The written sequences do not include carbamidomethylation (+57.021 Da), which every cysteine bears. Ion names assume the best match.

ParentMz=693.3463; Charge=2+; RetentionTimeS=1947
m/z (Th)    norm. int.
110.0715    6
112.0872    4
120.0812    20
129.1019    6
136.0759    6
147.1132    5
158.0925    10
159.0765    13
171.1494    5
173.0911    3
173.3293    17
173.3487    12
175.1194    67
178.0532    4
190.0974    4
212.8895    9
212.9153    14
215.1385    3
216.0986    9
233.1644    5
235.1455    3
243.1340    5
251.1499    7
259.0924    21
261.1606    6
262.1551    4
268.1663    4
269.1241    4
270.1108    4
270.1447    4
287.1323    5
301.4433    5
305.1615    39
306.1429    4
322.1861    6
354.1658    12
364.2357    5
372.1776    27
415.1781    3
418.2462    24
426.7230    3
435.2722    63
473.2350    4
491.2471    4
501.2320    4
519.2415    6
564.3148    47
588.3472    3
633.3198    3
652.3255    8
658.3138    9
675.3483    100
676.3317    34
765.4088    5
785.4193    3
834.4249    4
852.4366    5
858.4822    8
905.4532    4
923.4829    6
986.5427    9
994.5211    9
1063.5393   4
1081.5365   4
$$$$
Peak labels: b2 +LH 251.1499 | b3 +L 364.2357 | b5 +CQ 652.3255 | b6 +I 765.4088 | b7 +S 852.4366 | b7++ 426.7230 | b8 +A 923.4829 | b9 +A 994.5211 | b10 +S 1081.5365 | y2-H2O 159.0765 | y3-H2O 287.1323 | b7-H2O 834.4249 | b8-H2O 905.4532 | b10-H2O 1063.5393 | imm(H) 110.0715
Peptide call: LHLCQISAASQGT, high
Modified residues: only the fixed ones
Formula: C57H96N18O20S
Calculated mass: 1384.6769 Da
Precursor error: +0.8 ppm
Source protein: NADH dehydrogenase [ubiquinone] 1 alpha subcomplex subunit 2 (ndufa2, Q4VBI5)
Location: 23-35
Organism: Danio rerio

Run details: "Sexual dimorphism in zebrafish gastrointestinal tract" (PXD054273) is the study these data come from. The sample derives from Danio rerio. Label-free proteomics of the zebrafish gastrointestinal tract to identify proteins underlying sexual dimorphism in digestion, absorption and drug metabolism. GI tract homogenized in 1% SDS with sonication; proteins run ~2 cm into 12% SDS-PAGE, in-gel reduction, alkylation and trypsin digestion; peptides extracted with formic acid/acetonitrile; label-free LC-MS/MS on Q Exactive HF. Sample details: material: gastrointestinal tract. Cleaved with trypsin. The measurements used Q Exactive HF as the mass spectrometer and HCD for fragmentation.